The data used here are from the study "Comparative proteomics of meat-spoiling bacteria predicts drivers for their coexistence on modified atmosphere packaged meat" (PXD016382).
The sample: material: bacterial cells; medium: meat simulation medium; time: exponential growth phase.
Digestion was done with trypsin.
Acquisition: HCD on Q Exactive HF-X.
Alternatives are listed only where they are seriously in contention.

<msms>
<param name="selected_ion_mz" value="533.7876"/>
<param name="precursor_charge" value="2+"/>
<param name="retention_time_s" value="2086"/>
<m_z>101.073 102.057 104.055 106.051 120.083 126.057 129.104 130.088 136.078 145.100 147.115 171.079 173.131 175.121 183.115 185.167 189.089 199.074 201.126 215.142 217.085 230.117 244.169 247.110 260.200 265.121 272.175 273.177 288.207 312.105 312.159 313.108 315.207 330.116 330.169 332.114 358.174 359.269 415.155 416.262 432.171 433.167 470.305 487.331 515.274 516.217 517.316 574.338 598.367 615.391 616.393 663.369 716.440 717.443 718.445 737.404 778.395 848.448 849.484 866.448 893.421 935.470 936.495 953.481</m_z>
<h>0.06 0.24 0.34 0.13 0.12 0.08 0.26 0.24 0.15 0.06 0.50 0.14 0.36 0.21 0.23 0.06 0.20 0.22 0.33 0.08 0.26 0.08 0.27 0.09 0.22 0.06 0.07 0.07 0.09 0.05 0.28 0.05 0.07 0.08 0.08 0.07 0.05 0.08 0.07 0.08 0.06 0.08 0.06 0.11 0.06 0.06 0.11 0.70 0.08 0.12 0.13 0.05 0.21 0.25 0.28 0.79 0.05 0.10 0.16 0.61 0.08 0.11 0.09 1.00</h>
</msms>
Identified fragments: imm(Q) 101.07, imm(E) 102.06, imm(Y) 136.08, a2 173.13, y1 175.12, b2-H2O 183.12, int. SE-CO 189.09, int. SE-H2O 199.07, b2 201.13, int. SE 217.09, int. TQ 230.12, y2 288.21, b3-H2O 312.16, b3 330.17, y3 416.26, y4 517.32, y5 574.34, y6 737.40, y7 866.45, y8-H2O 935.47, y8 953.48
Peptide: ISEYGTQLR
Chance of being right: 99%
Next best: none
Modifications: none
Elemental formula: C46H75N13O16
Mass error: +14.2 ppm
Bond coverage: 8 of 8
Source protein: Small ribosomal subunit protein uS4 (rpsD, A0AB35G0T1)
Location: 44-52